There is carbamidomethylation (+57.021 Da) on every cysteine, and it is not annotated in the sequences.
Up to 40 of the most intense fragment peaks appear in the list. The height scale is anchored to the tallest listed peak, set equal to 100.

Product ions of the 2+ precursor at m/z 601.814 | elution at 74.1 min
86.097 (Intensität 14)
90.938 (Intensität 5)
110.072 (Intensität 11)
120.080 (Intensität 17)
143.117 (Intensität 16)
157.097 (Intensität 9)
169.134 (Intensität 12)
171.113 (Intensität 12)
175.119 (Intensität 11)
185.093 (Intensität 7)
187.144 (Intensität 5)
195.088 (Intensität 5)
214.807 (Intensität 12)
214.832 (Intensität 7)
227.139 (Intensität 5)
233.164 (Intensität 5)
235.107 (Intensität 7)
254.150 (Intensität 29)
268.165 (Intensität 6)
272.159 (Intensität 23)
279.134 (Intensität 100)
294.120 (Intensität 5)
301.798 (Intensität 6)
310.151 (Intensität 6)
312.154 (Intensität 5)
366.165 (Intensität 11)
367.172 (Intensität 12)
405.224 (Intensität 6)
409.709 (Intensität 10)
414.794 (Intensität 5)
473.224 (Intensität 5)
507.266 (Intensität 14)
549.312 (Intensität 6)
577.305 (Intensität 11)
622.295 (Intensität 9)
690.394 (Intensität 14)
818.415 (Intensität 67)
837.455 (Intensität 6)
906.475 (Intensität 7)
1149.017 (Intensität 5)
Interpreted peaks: 86.097 = imm(L/I) | 110.072 = imm(H) | 120.080 = imm(F) | 268.165 = internal-GPI | 279.134 = y2 | 310.151 = b3 | 366.165 = y3 | 367.172 = b4 | 405.224 = internal-HGPI | 549.312 = a6 | 577.305 = b6 | 690.394 = b7 | 837.455 = b8 | 906.475 = b9-H2O
Best match: TAHGPILFSPY (prob. 99%)
Modified residues: none | Elemental formula: C58H83N13O15 | Monoisotopic mass: 1201.6132 Da | Explained intensity: 43% | Bonds covered: 6 of 10 | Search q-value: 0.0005 | Observed mass: 1201.613 Da | Order taken from the database: T1-H3, P5-I6, P10-Y11

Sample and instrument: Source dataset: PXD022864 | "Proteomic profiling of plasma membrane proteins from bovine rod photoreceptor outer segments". The study's record names Bos taurus and Mus musculus. Recorded for this sample: material: retina serial section; section number: 5. Cleavage enzyme: trypsin. Instrument = Q Exactive HF; fragmentation = HCD.